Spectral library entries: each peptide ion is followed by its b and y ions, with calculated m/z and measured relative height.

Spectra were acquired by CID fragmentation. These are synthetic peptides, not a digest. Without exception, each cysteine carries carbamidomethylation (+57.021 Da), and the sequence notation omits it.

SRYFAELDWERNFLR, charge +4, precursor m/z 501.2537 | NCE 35
[568.286, 100%] = y8++
[625.309, 93%] = b5
[689.349, 88%] = y10++
[624.828, 69%] = y9++
[434.222, 54%] = b7++
[491.735, 51%] = b8++
[416.888, 44%] = y9+++
[377.680, 43%] = b6++
[510.772, 32%] = y7++
[754.352, 31%] = b6
[313.158, 30%] = b5++
[417.733, 25%] = y6++
[554.272, 15%] = b4
[483.581, 14%] = y11+++
[459.902, 14%] = y10+++
[724.868, 13%] = y11++
[379.193, 12%] = y8+++
[435.271, 9%] = y3
[485.233, 7%] = b11+++
[353.211, 6%] = y5++
[407.204, 5%] = b3
[584.775, 4%] = b9++
[549.314, 4%] = y4
[288.203, 4%] = y2
[340.851, 4%] = y7+++
[649.296, 3%] = b10++
[784.368, 3%] = b12++
[572.271, 3%] = b13+++
[867.436, 3%] = b7
[523.248, 3%] = b12+++
[638.992, 2%] = y14+++
[586.958, 2%] = y13+++
[532.604, 2%] = y12+++
[175.119, 2%] = y1
[277.640, 2%] = b4++
[244.140, 2%] = b2
[235.810, 2%] = y5+++
[982.463, 2%] = b8
[705.415, 1%] = y5
[727.347, 1%] = b11++
[275.161, 1%] = y4++
[798.402, 1%] = y12++
[278.824, 1%] = y6+++
[218.139, 1%] = y3++
[857.902, 1%] = b13++
[834.458, 1%] = y6
[957.984, 1%] = y14++
[1168.542, 1%] = b9

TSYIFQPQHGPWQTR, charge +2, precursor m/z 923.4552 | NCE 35
[1106.549, 100%] = y9
[744.379, 40%] = y6
[881.438, 16%] = y7
[691.342, 14%] = y11++
[1102.532, 13%] = b9
[1234.608, 13%] = y10
[829.415, 12%] = y13++
[1381.676, 11%] = y11
[687.357, 11%] = y5
[747.884, 10%] = y12++
[1159.553, 6%] = b10
[740.361, 5%] = b6
[352.150, 4%] = b3
[553.778, 4%] = y9++
[465.234, 4%] = b4
[785.875, 4%] = b13++
[612.303, 3%] = b5
[1009.496, 3%] = y8
[1570.744, 2%] = b13
[617.807, 2%] = y10++
[1442.685, 2%] = b12
[1671.791, 2%] = b14
[837.414, 1%] = b7
[404.225, 1%] = y3
[276.167, 1%] = y2
[872.931, 1%] = y14++
[965.473, 1%] = b8
[590.305, 1%] = y4
[441.222, 1%] = y7++
[1494.760, 1%] = y12
[505.252, 1%] = y8++
[836.399, 1%] = b14++
[1256.606, 1%] = b11
[1657.823, 1%] = y13
[580.280, 1%] = b10++

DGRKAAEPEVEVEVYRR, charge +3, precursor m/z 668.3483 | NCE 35
[638.338, 100%] = y10++
[837.944, 74%] = y14++
[525.291, 65%] = y8++
[728.369, 54%] = b7
[914.963, 50%] = b16++
[411.235, 44%] = y6++
[773.897, 39%] = y13++
[738.378, 28%] = y12++
[641.325, 23%] = b12++
[954.464, 21%] = b9
[297.180, 17%] = y4++
[477.736, 14%] = b9++
[591.791, 13%] = b11++
[527.270, 10%] = b10++
[593.352, 10%] = y4
[494.283, 10%] = y3
[915.995, 9%] = y15++
[722.394, 9%] = y5
[329.157, 9%] = b3
[821.463, 9%] = y6
[599.326, 7%] = b6
[1182.575, 7%] = b11
[702.859, 6%] = y11++
[457.252, 6%] = b4
[229.130, 5%] = b4++
[361.701, 4%] = y5++
[950.505, 4%] = y7
[528.289, 4%] = b5
[1410.686, 4%] = b13
[1053.532, 3%] = b10
[755.381, 3%] = b14++
[825.421, 3%] = b8
[836.912, 3%] = b15++
[413.214, 3%] = b8++
[247.645, 2%] = y3++
[331.220, 2%] = y2
[944.505, 2%] = y16++
[364.688, 2%] = b7++
[300.167, 1%] = b6++
[1049.574, 1%] = y8
[1178.616, 1%] = y9
[1275.669, 1%] = y10
[1281.643, 1%] = b12
[1672.818, 1%] = b15
[1509.754, 1%] = b14

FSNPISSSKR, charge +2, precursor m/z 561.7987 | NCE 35
[774.447, 100%] = y7
[444.749, 58%] = y8++
[488.265, 33%] = y9++
[477.278, 26%] = y4
[387.727, 17%] = y7++
[948.479, 13%] = b9
[975.522, 12%] = y9
[888.490, 12%] = y8
[175.119, 11%] = y1
[390.246, 11%] = y3
[349.151, 9%] = b3
[446.203, 9%] = b4
[677.394, 8%] = y6
[474.743, 7%] = b9++
[235.108, 6%] = b2
[303.214, 6%] = y2
[820.384, 5%] = b8
[339.201, 4%] = y6++
[646.320, 4%] = b6
[564.310, 3%] = y5
[282.659, 2%] = y5++

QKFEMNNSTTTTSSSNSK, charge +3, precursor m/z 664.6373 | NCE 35
[609.284, 100%] = y6
[710.332, 99%] = y7
[811.379, 84%] = y8
[912.427, 82%] = y9
[522.252, 58%] = y5
[641.790, 44%] = b11++
[1013.475, 35%] = y10
[591.266, 33%] = b10++
[692.314, 27%] = b12++
[435.220, 26%] = y4
[540.743, 24%] = b9++
[735.830, 18%] = b13++
[779.346, 16%] = b14++
[868.376, 14%] = y16++
[490.219, 14%] = b8++
[607.778, 11%] = y12++
[1080.478, 10%] = b9
[507.241, 10%] = y10++
[1100.507, 10%] = y11
[979.430, 9%] = b8
[730.320, 9%] = y14++
[822.862, 9%] = b15++
[456.717, 8%] = y9++
[348.188, 8%] = y3
[446.703, 7%] = b7++
[406.193, 6%] = y8++
[923.400, 6%] = b17++
[550.757, 6%] = y11++
[778.355, 5%] = b6
[1181.526, 5%] = b10
[892.398, 5%] = b7
[794.841, 4%] = y15++
[234.145, 3%] = y2
[355.669, 3%] = y7++
[404.229, 3%] = b3
[389.681, 2%] = b6++
[257.161, 1%] = b2
[1282.573, 1%] = b11
[202.618, 1%] = b3++
[1214.550, 1%] = y12
[305.146, 1%] = y6++
[1328.592, 1%] = y13
[267.140, 1%] = b4++

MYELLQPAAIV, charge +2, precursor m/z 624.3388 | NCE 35
[778.380, 100%] = b6
[470.297, 97%] = y5
[598.356, 53%] = y6
[650.322, 42%] = b5
[1017.507, 22%] = b9
[537.238, 10%] = b4
[231.170, 9%] = y2
[711.440, 8%] = y7
[295.111, 6%] = b2
[1130.591, 5%] = b10
[302.207, 3%] = y3
[424.154, 1%] = b3
[946.470, 1%] = b8

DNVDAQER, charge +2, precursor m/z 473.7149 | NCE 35
[618.284, 100%] = y5
[230.077, 52%] = b2
[717.353, 38%] = y6
[329.146, 32%] = b3
[432.220, 29%] = y3
[359.180, 27%] = y6++
[503.257, 20%] = y4
[515.210, 15%] = b5
[416.201, 15%] = y7++
[444.173, 13%] = b4
[175.119, 11%] = y1
[304.162, 11%] = y2
[643.268, 10%] = b6
[772.311, 3%] = b7
[252.132, 1%] = y4++

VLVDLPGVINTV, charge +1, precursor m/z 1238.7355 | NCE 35
[699.404, 100%] = y7
[906.566, 50%] = b9
[793.482, 43%] = b8
[1121.656, 33%] = b11
[812.488, 18%] = y8
[1020.609, 14%] = b10
[694.413, 10%] = b7
[927.515, 6%] = y9
[1026.583, 4%] = y10
[540.339, 3%] = b5
[637.392, 1%] = b6
[427.255, 1%] = b4
[446.261, 1%] = y4
[545.329, 1%] = y5
[1139.667, 1%] = y11
[602.351, 1%] = y6

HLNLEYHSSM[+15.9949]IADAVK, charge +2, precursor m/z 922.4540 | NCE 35
[799.867, 100%] = b14++
[849.401, 56%] = b15++
[764.348, 52%] = b13++
[797.383, 41%] = y14++
[1237.588, 35%] = y11
[1074.525, 33%] = y10
[770.383, 31%] = b6
[907.442, 26%] = b7
[607.320, 25%] = b5
[853.925, 24%] = y15++
[1527.690, 24%] = b13
[937.466, 23%] = y9
[1593.758, 19%] = y14
[1366.631, 18%] = y12
[850.434, 16%] = y8
[1479.715, 12%] = y13
[994.474, 11%] = b8
[317.218, 11%] = y3
[706.835, 11%] = b12++
[1412.663, 9%] = b12
[478.277, 8%] = b4
[1341.626, 8%] = b11
[671.316, 8%] = b11++
[503.282, 8%] = y5
[432.245, 8%] = y4
[616.366, 6%] = y6
[1228.542, 6%] = b10
[614.774, 4%] = b10++
[763.402, 4%] = y7
[1598.727, 4%] = b14
[1081.506, 4%] = b9
[365.193, 4%] = b3
[1697.795, 3%] = b15
[740.361, 2%] = y13++
[541.257, 1%] = b9++
[1706.842, 1%] = y15
[619.298, 1%] = y11++
[469.237, 1%] = y9++